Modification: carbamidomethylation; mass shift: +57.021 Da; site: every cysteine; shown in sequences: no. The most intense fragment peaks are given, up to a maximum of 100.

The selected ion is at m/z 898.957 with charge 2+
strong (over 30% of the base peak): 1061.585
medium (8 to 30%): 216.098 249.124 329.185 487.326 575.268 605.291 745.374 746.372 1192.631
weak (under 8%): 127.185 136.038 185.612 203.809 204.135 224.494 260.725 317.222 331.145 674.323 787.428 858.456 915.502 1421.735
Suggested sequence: EFTNLMPFMAQVALGK, probability 90%
Chemical formula: C82H129N19O22S2
Explained intensity: 69%
Peak annotations: 204.135: y(2), 317.222: y(3), 487.326: y(5), 1061.585: y(10), 1192.631: y(11), 605.291: b(5), 249.124: a(2), 216.098: int(TN), 329.185: int(TNL), 331.145: int(MAQ), 575.268: int(PFMAQ)

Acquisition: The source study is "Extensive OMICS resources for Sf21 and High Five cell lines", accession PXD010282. The study's record names Spodoptera frugiperda and Trichoplusia ni. Conditions of this sample: strain: High Five; material: cells; extract: tryptic peptides, high pH reversed-phase prefractionated; method: MaxQuant Andromeda peak list, HCD FTMS. Digestion of the proteins employed trypsin. The peak lists were processed by MaxQuant, which moves fragments of known charge to their 1+ m/z.